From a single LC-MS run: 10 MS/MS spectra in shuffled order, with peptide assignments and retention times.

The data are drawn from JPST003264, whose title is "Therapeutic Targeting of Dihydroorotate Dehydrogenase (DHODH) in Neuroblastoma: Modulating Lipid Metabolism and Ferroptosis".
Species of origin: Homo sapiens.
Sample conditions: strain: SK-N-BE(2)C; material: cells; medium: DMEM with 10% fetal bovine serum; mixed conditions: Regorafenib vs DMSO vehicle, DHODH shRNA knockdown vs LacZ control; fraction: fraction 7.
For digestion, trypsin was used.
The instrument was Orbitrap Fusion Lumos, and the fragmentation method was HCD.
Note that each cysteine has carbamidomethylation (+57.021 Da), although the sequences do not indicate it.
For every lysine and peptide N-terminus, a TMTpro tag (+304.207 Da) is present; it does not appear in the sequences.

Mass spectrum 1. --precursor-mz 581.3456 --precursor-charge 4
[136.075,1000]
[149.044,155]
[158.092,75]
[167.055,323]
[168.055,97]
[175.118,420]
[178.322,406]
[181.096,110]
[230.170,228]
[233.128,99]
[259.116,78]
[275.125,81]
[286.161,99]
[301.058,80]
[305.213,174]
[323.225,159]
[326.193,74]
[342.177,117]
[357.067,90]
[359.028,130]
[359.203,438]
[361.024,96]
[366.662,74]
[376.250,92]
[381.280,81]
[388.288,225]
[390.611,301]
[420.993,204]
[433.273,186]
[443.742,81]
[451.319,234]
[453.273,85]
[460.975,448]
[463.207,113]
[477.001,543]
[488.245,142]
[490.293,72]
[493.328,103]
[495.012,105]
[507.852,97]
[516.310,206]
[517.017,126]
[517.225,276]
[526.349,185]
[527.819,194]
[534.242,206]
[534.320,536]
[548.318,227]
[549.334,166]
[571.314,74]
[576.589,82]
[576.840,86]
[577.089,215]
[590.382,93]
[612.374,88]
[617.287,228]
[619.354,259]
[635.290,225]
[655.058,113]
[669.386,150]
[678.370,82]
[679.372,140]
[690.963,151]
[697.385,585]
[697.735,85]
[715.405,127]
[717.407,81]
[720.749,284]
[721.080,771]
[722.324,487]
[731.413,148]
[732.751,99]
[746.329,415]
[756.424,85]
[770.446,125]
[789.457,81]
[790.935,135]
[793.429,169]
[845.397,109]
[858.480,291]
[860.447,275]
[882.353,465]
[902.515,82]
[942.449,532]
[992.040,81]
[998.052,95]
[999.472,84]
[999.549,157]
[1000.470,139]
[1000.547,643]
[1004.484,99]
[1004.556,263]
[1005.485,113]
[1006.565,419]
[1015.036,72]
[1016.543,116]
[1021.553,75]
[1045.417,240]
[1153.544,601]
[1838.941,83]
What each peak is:
- 175.118: y1 +R
- 359.203: y3 +PS
- 488.245: y4 +E
- 617.287: y5 +E
- 746.329: y6 +E
- 845.397: y7 +V
- 942.449: y8 +P
- 1153.544: y10 +PN
- 793.429: y11++ +K
- 390.611: b2+++ +KK
- 690.963: b4++ +PN
- 460.975: b4+++
- 493.328: b5+++ +P
- 526.349: b6+++ +V
- 612.374: b8+++ +EE
- 158.092: y1-NH3
- 342.177: y3-NH3
- 576.840: parent-H2O++++
- 577.089: parent-NH3++++
- 305.213: intact tag
Proposed sequence: KKPNPVEEEPSR - 99%
RT (min): 35.0

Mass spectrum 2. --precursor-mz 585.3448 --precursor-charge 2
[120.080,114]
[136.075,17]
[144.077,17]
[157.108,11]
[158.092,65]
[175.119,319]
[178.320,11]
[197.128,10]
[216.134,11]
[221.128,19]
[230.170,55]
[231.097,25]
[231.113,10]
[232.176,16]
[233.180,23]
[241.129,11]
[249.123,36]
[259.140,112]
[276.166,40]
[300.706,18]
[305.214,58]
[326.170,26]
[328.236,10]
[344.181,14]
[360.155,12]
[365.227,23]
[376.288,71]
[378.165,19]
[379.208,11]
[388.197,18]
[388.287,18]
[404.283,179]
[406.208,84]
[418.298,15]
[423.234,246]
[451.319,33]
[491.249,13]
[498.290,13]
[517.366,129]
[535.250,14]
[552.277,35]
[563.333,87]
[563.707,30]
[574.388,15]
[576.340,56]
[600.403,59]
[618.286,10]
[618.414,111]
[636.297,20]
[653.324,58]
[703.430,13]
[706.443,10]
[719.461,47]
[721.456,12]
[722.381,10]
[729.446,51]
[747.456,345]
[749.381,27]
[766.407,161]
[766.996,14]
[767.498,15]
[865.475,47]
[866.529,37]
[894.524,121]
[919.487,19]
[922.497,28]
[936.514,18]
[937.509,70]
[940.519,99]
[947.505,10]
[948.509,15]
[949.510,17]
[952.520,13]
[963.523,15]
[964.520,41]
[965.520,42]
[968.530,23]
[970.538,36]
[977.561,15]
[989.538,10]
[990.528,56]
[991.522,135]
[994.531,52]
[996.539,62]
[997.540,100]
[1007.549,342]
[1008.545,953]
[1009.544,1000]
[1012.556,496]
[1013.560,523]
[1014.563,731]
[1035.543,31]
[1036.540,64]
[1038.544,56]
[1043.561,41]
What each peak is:
- 175.119: y1 +R
- 276.166: y2 +T
- 423.234: y3 +F
- 552.277: y4 +E
- 653.324: y5 +T
- 766.407: y6 +L
- 404.283: b1 +V
- 517.366: b2 +L
- 618.414: b3 +T
- 747.456: b4 +E
- 894.524: b5 +F
- 157.108: y1-H2O
- 158.092: y1-NH3
- 259.140: y2-NH3
- 406.208: y3-NH3
- 535.250: y4-NH3
- 636.297: y5-NH3
- 749.381: y6-NH3
- 600.403: b3-H2O
- 729.446: b4-H2O
- 977.561: b6-H2O
- 376.288: a1
- 719.461: a4
- 866.529: a5
- 576.340: parent-H2O++
- 326.170: int. LTE-H2O
- 344.181: int. LTE
- 360.155: int. TEF-H2O
- 378.165: int. TEF
- 491.249: int. LTEF
- 120.080: immonium F
- 305.214: intact tag
Proposed sequence: VLTEFTR - 99%
RT (min): 50.9

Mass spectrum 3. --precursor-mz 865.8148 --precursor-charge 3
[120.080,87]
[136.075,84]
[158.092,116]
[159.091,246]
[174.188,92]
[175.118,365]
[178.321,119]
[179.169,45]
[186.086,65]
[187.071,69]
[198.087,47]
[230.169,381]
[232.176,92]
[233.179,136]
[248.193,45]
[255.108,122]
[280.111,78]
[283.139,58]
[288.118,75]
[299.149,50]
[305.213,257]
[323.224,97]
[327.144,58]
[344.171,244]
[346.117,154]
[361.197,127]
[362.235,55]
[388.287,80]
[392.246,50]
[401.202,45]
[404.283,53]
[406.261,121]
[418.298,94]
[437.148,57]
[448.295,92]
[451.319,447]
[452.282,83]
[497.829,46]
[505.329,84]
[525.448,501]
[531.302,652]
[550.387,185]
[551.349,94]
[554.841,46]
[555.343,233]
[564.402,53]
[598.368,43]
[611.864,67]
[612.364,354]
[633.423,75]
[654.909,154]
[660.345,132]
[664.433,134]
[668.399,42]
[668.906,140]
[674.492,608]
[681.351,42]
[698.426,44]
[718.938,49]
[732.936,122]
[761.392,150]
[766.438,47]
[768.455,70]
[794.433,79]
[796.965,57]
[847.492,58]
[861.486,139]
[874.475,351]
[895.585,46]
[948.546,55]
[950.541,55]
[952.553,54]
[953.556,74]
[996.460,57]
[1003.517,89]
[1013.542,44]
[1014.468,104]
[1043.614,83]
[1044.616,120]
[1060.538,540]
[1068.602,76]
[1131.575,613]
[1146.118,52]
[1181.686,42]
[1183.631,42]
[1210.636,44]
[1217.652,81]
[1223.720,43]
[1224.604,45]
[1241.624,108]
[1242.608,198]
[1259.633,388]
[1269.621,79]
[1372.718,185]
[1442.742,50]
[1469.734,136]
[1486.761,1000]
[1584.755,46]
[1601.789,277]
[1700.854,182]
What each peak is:
- 175.118: y1 +R
- 361.197: y2 +W
- 531.302: y4 +GI
- 660.345: y5 +E
- 761.392: y6 +T
- 874.475: y7 +L
- 1003.517: y8 +E
- 1060.538: y9 +G
- 1131.575: y10 +A
- 1259.633: y11 +Q
- 1372.718: y12 +I
- 1486.761: y13 +N
- 1601.789: y14 +D
- 1700.854: y15 +V
- 406.261: b1 +T
- 895.585: b3 +GK
- 448.295: b3++
- 497.829: b4++ +V
- 555.343: b5++ +D
- 1223.720: b6 +N
- 612.364: b6++
- 668.906: b7++ +I
- 732.936: b8++ +Q
- 768.455: b9++ +A
- 796.965: b10++ +G
- 861.486: b11++ +E
- 158.092: y1-NH3
- 344.171: y2-NH3
- 1241.624: y11-H2O
- 1242.608: y11-NH3
- 1469.734: y13-NH3
- 1584.755: y14-NH3
- 187.071: int. GE
- 288.118: int. TEG
- 401.202: int. GELT
- 159.091: immonium W
- 305.213: intact tag
Proposed sequence: TGKVDNIQAGELTEGIWR - 99%
RT (min): 55.9

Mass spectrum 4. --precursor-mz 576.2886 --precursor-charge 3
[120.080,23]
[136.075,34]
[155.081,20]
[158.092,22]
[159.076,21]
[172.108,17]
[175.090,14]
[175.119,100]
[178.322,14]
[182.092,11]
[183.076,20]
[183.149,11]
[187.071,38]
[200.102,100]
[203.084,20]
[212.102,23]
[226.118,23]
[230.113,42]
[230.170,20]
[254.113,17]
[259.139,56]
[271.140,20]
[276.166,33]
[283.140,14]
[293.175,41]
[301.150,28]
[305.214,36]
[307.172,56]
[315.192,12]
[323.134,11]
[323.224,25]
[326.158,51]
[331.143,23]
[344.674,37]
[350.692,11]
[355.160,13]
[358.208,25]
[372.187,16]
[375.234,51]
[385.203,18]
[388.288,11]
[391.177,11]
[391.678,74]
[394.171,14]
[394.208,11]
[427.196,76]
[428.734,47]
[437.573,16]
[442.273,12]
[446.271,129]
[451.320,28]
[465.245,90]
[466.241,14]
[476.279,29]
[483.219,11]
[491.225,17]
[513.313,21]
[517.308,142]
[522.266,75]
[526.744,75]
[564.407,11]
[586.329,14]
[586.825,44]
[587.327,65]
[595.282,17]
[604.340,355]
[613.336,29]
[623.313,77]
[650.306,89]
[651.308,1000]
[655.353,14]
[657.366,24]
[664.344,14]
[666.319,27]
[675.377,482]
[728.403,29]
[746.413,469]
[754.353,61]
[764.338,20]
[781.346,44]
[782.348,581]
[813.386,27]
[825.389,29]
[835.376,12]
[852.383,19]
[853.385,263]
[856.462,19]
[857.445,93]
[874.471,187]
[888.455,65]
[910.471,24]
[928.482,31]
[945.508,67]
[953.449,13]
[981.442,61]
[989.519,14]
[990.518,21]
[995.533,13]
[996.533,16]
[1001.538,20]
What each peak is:
- 175.119: y1 +R
- 276.166: y2 +T
- 375.234: y3 +V
- 446.271: y4 +A
- 517.308: y5 +A
- 604.340: y6 +S
- 675.377: y7 +A
- 746.413: y8 +A
- 874.471: y9 +Q
- 945.508: y10 +A
- 465.245: b1 +C
- 522.266: b2 +G
- 651.308: b3 +E
- 782.348: b4 +M
- 853.385: b5 +A
- 981.442: b6 +Q
- 158.092: y1-NH3
- 259.139: y2-NH3
- 358.208: y3-NH3
- 586.329: y6-H2O
- 657.366: y7-H2O
- 728.403: y8-H2O
- 856.462: y9-H2O
- 857.445: y9-NH3
- 428.734: y9-H2O++
- 928.482: y10-NH3
- 764.338: b4-H2O
- 835.376: b5-H2O
- 623.313: a3
- 754.353: a4
- 825.389: a5
- 953.449: a6
- 159.076: int. AS
- 172.108: int. AQ-CO
- 175.090: int. MA-CO
- 187.071: int. GE
- 200.102: int. AQ
- 203.084: int. MA
- 212.102: int. AAS-H2O
- 230.113: int. AAS
- 271.140: int. AQA
- 301.150: int. AASA
- 331.143: int. MAQ
- 305.214: intact tag
Proposed sequence: CGEMAQAASAAVTR - 99%
Probable second peptide in the scan: GGGHILPYDQPLR (3+, m/z 576.32): b3 476.279, y4 513.313, b4 613.336, y7 888.455, y8 1001.538
RT (min): 43.8

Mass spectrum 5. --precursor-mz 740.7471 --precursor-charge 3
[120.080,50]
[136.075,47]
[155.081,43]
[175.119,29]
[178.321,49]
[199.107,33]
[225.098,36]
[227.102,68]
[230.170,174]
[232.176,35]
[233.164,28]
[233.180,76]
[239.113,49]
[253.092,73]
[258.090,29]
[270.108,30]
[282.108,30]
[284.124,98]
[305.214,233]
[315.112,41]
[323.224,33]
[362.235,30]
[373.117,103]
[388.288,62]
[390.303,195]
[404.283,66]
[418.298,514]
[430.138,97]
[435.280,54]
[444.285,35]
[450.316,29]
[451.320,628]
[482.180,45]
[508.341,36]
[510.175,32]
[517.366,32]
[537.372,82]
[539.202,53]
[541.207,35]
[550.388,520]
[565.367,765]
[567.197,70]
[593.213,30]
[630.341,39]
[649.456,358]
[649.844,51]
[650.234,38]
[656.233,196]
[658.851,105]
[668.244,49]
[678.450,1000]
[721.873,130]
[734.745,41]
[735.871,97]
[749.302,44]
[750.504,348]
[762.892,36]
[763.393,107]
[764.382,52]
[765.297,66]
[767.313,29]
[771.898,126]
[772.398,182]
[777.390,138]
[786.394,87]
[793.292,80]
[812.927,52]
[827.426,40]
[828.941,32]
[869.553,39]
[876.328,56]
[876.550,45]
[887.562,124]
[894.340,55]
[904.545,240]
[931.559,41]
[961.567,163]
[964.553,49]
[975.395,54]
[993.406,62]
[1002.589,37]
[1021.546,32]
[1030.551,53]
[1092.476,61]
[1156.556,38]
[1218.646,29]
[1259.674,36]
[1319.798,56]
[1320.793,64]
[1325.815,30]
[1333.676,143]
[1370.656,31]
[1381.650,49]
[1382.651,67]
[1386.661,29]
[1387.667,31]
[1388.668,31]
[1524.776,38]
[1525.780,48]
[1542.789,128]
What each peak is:
- 451.320: y1 +K
- 550.388: y2 +V
- 649.456: y3 +V
- 750.504: y4 +T
- 887.562: y5 +H
- 444.285: y5++
- 1002.589: y6 +D
- 1259.674: y8 +PC
- 630.341: y8++
- 658.851: y9++ +G
- 1542.789: y11 +PE
- 771.898: y11++
- 418.298: b1 +L
- 565.367: b2 +F
- 678.450: b3 +L
- 904.545: b5 +PE
- 961.567: b6 +G
- 1218.646: b8 +PC
- 1333.676: b9 +D
- 735.871: b10++ +H
- 786.394: b11++ +T
- 869.553: y5-H2O
- 435.280: y5-H2O++
- 649.844: y9-H2O++
- 1524.776: y11-H2O
- 762.892: y11-H2O++
- 777.390: b11-H2O++
- 390.303: a1
- 537.372: a2
- 876.550: a5
- 734.745: parent-H2O+++
- 155.081: int. GP
- 199.107: int. PE-CO
- 225.098: int. DH-CO
- 227.102: int. PE
- 239.113: int. HT
- 253.092: int. DH
- 258.090: int. PC
- 284.124: int. PEG
- 315.112: int. GPC
- 373.117: int. PCD
- 430.138: int. GPCD
- 510.175: int. PCDH
- 541.207: int. PEGPC
- 656.233: int. PEGPCD
- 120.080: immonium F
- 305.214: intact tag
- 772.398: y11++ M+1
- 1525.780: y11-H2O M+1
Proposed sequence: LFLPEGPCDHTVVK - 99%
RT (min): 54.5

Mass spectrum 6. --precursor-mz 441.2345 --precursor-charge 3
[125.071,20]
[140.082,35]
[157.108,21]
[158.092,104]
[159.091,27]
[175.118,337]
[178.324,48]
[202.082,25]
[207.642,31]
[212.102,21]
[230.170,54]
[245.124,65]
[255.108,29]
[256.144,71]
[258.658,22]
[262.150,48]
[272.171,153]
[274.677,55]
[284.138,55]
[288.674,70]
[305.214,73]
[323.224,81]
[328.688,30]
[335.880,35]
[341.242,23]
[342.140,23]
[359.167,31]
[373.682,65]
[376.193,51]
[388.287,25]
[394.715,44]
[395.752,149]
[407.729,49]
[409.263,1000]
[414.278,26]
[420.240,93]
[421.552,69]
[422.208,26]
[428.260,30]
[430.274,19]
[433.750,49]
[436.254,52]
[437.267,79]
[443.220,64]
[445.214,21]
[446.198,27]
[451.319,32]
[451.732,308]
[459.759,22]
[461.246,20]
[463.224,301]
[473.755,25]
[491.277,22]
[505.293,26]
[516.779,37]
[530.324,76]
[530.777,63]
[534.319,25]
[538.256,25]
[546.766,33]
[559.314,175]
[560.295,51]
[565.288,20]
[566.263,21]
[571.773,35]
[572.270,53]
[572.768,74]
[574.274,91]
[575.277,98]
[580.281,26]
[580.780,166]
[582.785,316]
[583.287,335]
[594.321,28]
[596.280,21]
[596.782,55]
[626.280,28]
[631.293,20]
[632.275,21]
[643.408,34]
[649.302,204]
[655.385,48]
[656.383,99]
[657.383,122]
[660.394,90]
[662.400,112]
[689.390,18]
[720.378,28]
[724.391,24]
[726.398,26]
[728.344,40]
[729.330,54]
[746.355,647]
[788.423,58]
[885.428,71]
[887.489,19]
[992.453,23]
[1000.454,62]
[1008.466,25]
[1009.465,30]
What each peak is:
- 175.118: y1 +R
- 262.150: y2 +S
- 376.193: y3 +N
- 463.224: y4 +S
- 649.302: y5 +W
- 746.355: y6 +P
- 373.682: y6++
- 451.732: y7++ +R
- 420.240: b1 +D
- 288.674: b2++ +R
- 473.755: b5++ +PWS
- 530.777: b6++ +N
- 157.108: y1-H2O
- 158.092: y1-NH3
- 245.124: y2-NH3
- 359.167: y3-NH3
- 445.214: y4-H2O
- 446.198: y4-NH3
- 631.293: y5-H2O
- 632.275: y5-NH3
- 728.344: y6-H2O
- 729.330: y6-NH3
- 885.428: y7-NH3
- 443.220: y7-NH3++
- 559.314: b2-NH3
- 655.385: b3-H2O
- 328.688: b3-NH3++
- 565.288: b7-H2O++
- 159.091: immonium W
- 305.214: intact tag
Proposed sequence: DRPWSNSR - 99%
RT (min): 29.2

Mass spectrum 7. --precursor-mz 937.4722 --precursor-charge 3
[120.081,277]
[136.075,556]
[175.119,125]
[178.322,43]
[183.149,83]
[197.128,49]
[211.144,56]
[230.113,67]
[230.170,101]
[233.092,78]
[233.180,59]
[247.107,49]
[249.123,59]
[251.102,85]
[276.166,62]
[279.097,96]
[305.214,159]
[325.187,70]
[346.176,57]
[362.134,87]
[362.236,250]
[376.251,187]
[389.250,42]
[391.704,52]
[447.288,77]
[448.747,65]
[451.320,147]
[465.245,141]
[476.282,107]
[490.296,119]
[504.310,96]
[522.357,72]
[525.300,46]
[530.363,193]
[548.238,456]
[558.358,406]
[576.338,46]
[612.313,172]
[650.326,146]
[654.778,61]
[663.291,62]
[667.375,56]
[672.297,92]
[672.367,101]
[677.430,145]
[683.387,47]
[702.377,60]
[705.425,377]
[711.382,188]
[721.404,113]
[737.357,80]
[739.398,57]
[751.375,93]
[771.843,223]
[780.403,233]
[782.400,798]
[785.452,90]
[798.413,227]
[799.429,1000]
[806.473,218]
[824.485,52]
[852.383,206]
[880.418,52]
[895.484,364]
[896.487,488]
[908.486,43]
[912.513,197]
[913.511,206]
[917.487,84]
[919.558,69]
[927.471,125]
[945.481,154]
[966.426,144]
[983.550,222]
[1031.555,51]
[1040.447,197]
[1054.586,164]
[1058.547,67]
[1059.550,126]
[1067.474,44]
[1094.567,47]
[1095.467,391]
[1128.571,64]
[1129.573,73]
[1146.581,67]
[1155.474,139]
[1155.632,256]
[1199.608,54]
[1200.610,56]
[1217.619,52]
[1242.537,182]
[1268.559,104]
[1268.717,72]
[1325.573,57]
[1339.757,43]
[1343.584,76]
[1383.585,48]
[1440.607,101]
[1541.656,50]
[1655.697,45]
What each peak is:
- 175.119: y1 +R
- 276.166: y2 +T
- 389.250: y3 +L
- 476.282: y4 +S
- 702.377: y6 +PE
- 799.429: y7 +P
- 912.513: y8 +I
- 983.550: y9 +A
- 1054.586: y10 +A
- 1155.632: y11 +T
- 1268.717: y12 +L
- 1339.757: y13 +A
- 376.251: b1 +A
- 490.296: b2 +N
- 650.326: b3 +C
- 737.357: b4 +S
- 852.383: b5 +D
- 966.426: b6 +N
- 1095.467: b7 +E
- 1242.537: b8 +F
- 1343.584: b9 +T
- 782.400: y7-NH3
- 391.704: y7-NH3++
- 895.484: y8-NH3
- 1325.573: b9-H2O
- 1067.474: a7
- 120.081: immonium F
- 305.214: intact tag
- 913.511: y8 M+1
Proposed sequence: ANCSDNEFTQALTAAIPPESLTR - 99%
RT (min): 62.8

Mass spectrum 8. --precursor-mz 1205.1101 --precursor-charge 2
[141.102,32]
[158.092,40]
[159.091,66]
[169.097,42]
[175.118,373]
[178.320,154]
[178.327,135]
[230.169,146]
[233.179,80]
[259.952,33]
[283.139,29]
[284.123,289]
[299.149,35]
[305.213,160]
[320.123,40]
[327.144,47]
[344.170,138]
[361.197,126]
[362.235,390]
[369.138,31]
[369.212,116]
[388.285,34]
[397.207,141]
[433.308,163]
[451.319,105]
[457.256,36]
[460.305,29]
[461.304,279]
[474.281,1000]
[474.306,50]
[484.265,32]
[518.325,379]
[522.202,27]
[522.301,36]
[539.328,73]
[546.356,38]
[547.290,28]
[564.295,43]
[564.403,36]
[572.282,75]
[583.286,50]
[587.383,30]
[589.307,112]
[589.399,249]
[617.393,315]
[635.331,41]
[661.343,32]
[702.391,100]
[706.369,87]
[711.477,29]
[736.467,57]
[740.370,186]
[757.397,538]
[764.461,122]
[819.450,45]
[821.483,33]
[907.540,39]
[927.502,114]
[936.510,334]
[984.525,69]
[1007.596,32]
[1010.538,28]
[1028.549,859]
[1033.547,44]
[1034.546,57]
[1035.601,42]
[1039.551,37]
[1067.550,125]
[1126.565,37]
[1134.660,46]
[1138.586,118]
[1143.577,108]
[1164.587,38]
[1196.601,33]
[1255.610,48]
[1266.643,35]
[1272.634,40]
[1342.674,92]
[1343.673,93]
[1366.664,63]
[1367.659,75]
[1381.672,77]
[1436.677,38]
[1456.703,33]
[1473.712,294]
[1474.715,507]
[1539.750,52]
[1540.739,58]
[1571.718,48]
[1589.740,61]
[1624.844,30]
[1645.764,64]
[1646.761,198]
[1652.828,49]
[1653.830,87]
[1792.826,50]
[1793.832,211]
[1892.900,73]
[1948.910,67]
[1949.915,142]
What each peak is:
- 175.118: y1 +R
- 361.197: y2 +W
- 474.281: y3 +I
- 589.307: y4 +D
- 757.397: y6 +PA
- 927.502: y8 +GI
- 1028.549: y9 +T
- 1143.577: y10 +D
- 1342.674: y12 +AQ
- 1473.712: y13 +M
- 1645.764: y15 +GD
- 1792.826: y16 +F
- 1948.910: y18 +GV
- 362.235: b1 +G
- 461.304: b2 +V
- 518.325: b3 +G
- 617.393: b4 +V
- 764.461: b5 +F
- 821.483: b6 +G
- 936.510: b7 +D
- 1067.550: b8 +M
- 1138.586: b9 +A
- 1266.643: b10 +Q
- 1381.672: b11 +D
- 1539.750: b13 +TG
- 1652.828: b14 +I
- 158.092: y1-NH3
- 344.170: y2-NH3
- 457.256: y3-NH3
- 572.282: y4-NH3
- 740.370: y6-NH3
- 1010.538: y9-H2O
- 1571.718: y14-NH3
- 433.308: a2
- 589.399: a4
- 736.467: a5
- 1039.551: a8
- 1196.601: parent-NH3++
- 141.102: int. PA-CO
- 169.097: int. PA
- 284.123: int. PAD
- 320.123: int. FGD
- 369.212: int. TGIP
- 397.207: int. IPAD
- 583.286: int. PADIW
- 159.091: immonium W
- 305.213: intact tag
- 1343.673: y12 M+1
- 1474.715: y13 M+1
- 1653.830: b14 M+1
- 1949.915: y18 M+1
Proposed sequence: GVGVFGDMAQDTGIPADIWR - 99%
RT (min): 64.4

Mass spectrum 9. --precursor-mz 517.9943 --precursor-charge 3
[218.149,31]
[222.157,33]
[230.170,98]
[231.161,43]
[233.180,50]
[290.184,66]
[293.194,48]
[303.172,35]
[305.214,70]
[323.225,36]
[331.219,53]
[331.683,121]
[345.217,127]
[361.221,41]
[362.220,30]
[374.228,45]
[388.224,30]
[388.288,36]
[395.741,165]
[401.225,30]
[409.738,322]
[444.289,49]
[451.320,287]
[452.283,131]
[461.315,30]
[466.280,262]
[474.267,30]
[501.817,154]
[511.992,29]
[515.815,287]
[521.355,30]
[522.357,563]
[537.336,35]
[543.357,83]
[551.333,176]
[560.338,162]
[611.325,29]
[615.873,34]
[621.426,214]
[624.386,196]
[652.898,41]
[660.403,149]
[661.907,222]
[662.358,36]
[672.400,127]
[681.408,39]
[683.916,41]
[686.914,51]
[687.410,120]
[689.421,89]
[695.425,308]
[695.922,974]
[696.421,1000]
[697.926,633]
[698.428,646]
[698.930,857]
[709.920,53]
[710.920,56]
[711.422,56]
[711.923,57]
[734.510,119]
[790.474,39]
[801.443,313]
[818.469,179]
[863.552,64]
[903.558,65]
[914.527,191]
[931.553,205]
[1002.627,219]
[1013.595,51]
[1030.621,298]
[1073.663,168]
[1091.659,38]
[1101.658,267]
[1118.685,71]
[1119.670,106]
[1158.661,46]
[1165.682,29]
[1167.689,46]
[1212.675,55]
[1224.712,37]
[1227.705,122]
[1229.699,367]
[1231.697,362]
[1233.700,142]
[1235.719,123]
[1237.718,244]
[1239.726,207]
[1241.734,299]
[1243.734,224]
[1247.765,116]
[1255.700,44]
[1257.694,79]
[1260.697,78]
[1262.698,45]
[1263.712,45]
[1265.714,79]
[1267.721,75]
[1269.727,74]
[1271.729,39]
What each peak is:
- 451.320: y1 +K
- 522.357: y2 +A
- 621.426: y3 +V
- 734.510: y4 +L
- 863.552: y5 +E
- 1091.659: y7 +VE
- 461.315: b1 +R
- 231.161: b1++
- 689.421: b3 +VE
- 345.217: b3++
- 818.469: b4 +E
- 409.738: b4++
- 931.553: b5 +L
- 466.280: b5++
- 1030.621: b6 +V
- 515.815: b6++
- 1101.658: b7 +A
- 551.333: b7++
- 537.336: y7-H2O++
- 543.357: b2-NH3
- 672.400: b3-NH3
- 801.443: b4-NH3
- 401.225: b4-NH3++
- 914.527: b5-NH3
- 1013.595: b6-NH3
- 790.474: a4
- 903.558: a5
- 1002.627: a6
- 1073.663: a7
- 511.992: parent-H2O+++
- 305.214: intact tag
Proposed sequence: RVEELVAK - 99%
RT (min): 42.2

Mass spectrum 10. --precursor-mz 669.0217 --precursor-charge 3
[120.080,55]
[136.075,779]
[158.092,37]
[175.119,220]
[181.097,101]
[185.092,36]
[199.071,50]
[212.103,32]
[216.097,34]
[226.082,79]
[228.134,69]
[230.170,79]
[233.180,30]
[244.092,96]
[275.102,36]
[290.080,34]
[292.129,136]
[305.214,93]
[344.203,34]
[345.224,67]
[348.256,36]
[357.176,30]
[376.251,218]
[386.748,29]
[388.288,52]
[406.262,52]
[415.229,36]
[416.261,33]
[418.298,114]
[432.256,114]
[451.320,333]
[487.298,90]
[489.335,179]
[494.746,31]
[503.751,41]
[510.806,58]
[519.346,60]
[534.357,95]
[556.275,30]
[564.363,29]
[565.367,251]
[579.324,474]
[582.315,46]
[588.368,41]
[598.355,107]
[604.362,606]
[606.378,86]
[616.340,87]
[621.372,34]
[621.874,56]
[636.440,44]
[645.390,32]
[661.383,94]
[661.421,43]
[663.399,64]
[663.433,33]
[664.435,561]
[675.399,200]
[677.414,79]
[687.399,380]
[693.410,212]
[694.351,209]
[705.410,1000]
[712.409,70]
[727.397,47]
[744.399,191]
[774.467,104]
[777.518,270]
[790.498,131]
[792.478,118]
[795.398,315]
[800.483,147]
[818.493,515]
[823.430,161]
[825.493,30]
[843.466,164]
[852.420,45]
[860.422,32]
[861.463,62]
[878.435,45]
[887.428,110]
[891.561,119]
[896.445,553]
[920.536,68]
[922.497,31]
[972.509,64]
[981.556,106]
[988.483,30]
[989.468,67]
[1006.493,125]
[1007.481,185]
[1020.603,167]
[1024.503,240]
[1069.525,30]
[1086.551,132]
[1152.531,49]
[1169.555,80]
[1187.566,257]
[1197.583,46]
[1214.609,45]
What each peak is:
- 175.119: y1 +R
- 345.224: y3 +GI
- 432.256: y4 +S
- 579.324: y5 +F
- 694.351: y6 +D
- 795.398: y7 +T
- 896.445: y8 +T
- 1024.503: y9 +Q
- 1187.566: y10 +Y
- 376.251: b1 +A
- 489.335: b2 +I
- 604.362: b3 +D
- 705.410: b4 +T
- 818.493: b5 +I
- 981.556: b6 +Y
- 158.092: y1-NH3
- 415.229: y4-NH3
- 878.435: y8-H2O
- 1006.493: y9-H2O
- 1007.481: y9-NH3
- 503.751: y9-H2O++
- 1169.555: y10-H2O
- 687.399: b4-H2O
- 800.483: b5-H2O
- 348.256: a1
- 677.414: a4
- 790.498: a5
- 292.129: int. YQ
- 120.080: immonium F
- 136.075: immonium Y
- 305.214: intact tag
Proposed sequence: AIDTIYQTTDFSGIR - 99%
RT (min): 60.9